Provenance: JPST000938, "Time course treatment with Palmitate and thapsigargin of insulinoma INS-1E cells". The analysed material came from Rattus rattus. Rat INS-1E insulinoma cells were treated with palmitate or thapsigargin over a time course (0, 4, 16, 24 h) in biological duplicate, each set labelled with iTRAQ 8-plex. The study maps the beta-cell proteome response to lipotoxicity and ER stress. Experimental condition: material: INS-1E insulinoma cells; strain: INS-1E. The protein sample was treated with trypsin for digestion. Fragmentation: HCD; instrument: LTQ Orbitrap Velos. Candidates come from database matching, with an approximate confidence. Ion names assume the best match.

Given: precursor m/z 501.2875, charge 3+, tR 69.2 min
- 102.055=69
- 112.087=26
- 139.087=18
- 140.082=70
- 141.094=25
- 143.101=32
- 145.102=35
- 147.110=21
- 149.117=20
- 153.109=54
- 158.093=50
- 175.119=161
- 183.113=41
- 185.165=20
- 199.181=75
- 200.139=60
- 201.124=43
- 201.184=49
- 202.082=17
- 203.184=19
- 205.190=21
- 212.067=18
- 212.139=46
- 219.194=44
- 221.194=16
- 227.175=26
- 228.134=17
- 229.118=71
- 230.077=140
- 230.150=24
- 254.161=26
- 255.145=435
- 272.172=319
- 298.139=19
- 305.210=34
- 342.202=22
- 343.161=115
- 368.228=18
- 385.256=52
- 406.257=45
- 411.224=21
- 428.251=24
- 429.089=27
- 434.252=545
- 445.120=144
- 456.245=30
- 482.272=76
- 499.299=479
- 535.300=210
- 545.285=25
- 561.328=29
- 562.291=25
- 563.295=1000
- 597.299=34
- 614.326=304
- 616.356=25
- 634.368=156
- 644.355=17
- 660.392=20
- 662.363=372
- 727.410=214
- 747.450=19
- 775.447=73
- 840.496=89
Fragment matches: [(563.295, "b2"), (434.252, "b1"), (499.299, "y4"), (255.145, "y2-NH3"), (662.363, "b3"), (272.172, "y2"), (614.326, "y5"), (727.410, "y6"), (535.300, "a2"), (175.119, "y1"), (634.368, "a3"), (230.077, "int DN"), (343.161, "int LDN"), (840.496, "y7"), (482.272, "y4-NH3"), (199.181, "int LL-CO"), (775.447, "b4"), (229.118, "int EV"), (102.055, "immonium E"), (200.139, "int NI-CO"), (385.256, "y3"), (158.093, "y1-NH3"), (406.257, "a1"), (201.124, "int EV-CO"), (305.210, "tag ion"), (597.299, "y5-NH3"), (456.245, "int LLDN"), (112.087, "immonium R-NH3"), (254.161, "y2-H2O"), (227.175, "int LL"), (545.285, "b2-H2O"), (342.202, "int EVL"), (747.450, "a4"), (368.228, "y3-NH3"), (202.082, "int DN-CO"), (228.134, "int NI"), (644.355, "b3-H2O")]
Interpretation: (+304.21)-EEVLLDNIPR, confident
Mods: an iTRAQ 8-plex tag on the N-terminus
Formula: C59[13C]7H112N17[15N]O21
Explained intensity: 86%
Backbone bonds with an ion: 9 of 9
Precursor neutral mass: 1500.841 Da